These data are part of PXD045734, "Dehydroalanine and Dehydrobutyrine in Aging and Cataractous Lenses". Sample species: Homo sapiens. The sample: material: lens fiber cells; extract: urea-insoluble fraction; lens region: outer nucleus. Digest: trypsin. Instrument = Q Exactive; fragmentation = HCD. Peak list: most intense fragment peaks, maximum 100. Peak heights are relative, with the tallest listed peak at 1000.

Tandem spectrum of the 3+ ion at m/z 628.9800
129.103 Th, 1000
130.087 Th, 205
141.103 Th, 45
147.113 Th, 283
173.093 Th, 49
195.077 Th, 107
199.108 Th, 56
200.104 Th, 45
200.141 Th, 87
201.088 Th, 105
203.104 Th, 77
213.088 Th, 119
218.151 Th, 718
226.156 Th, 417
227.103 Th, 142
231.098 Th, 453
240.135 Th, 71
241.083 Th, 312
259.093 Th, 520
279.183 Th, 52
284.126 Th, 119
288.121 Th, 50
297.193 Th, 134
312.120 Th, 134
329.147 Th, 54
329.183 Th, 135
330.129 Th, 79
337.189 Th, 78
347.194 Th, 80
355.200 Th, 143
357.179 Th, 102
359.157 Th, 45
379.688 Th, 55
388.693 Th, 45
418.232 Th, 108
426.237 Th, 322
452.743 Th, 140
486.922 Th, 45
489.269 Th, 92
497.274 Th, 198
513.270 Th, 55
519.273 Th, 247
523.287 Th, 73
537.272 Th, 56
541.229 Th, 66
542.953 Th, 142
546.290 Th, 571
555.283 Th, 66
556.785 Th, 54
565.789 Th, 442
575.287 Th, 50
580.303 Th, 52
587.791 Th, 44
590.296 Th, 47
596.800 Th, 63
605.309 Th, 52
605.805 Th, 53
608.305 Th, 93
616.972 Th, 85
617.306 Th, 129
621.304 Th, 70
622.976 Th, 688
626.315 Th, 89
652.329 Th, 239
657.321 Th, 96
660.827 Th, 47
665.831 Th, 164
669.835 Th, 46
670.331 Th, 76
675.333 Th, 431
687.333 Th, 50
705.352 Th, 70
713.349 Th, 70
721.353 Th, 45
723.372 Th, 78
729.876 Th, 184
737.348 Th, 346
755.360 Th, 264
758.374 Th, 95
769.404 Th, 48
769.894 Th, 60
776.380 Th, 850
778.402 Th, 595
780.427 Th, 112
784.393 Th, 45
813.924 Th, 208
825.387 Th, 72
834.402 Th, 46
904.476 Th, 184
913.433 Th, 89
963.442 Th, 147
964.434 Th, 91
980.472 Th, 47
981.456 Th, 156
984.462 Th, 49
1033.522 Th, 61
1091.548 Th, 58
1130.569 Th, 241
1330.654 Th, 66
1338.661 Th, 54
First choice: EEAPKAEPEKTEGAAEAK
How sure: very high, 99%
Formula: C79H129N21O32
Share of listed intensity explained: 85%
Bond coverage: 16 of 17
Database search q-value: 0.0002
Protein: Brain acid soluble protein 1 (BASP1, P80723)
Position in protein: 80-97
Taxon: Homo sapiens
Neutral mass: 1883.918 Da
Stretches of unproven order: none
Marked peaks: 129.10 = y1-H2O, 130.09 = y1-NH3, 147.11 = y1, 173.09 = EA-CO internal, 199.11 = EP-CO internal, 200.10 = GAA internal, 200.14 = y2-H2O, 201.09 = EA internal, 218.15 = y2, 226.16 = PK internal, 227.10 = EP internal, 231.10 = a2, 241.08 = b2-H2O, 259.09 = b2, 288.12 = TEG internal, 297.19 = APK internal, 312.12 = b3-H2O, 329.15 = EGAA internal, 329.18 = y3-H2O, 330.13 = b3, 337.19 = PEK-H2O internal, 347.19 = y3, 355.20 = PEK internal, 359.16 = TEGA internal, 379.69 = y8-H2O++, 388.69 = y8++, 418.23 = y4, 426.24 = EAPK internal, 452.74 = y9++, 489.27 = y5, 519.27 = y15+++, 523.29 = PKAEP internal, 537.27 = b5-H2O, 542.95 = y16+++, 546.29 = y6, 555.28 = b5, 556.79 = y11-H2O++, 565.79 = y11++, 596.80 = b11-H2O++, 605.81 = b11++, 608.31 = b6-H2O, 621.30 = y12-H2O++, 622.98 = prec-H2O+++, 626.32 = b6, 652.33 = PKAEPE internal, 657.32 = y7-H2O, 665.83 = y13++, 670.33 = b12++, 675.33 = y7, 729.88 = y14++, 737.35 = b7-H2O, 755.36 = b7, 758.37 = y8-H2O, 769.40 = y15-H2O++, 769.89 = y15-NH3++, 776.38 = y8, 778.40 = y15++, 813.92 = y16++, 825.39 = b16-H2O++, 834.40 = b16++, 904.48 = y9, 963.44 = b9-H2O, 964.43 = b9-NH3, 981.46 = b9, 1033.52 = y10, 1091.55 = b10-H2O, 1130.57 = y11, 1330.65 = y13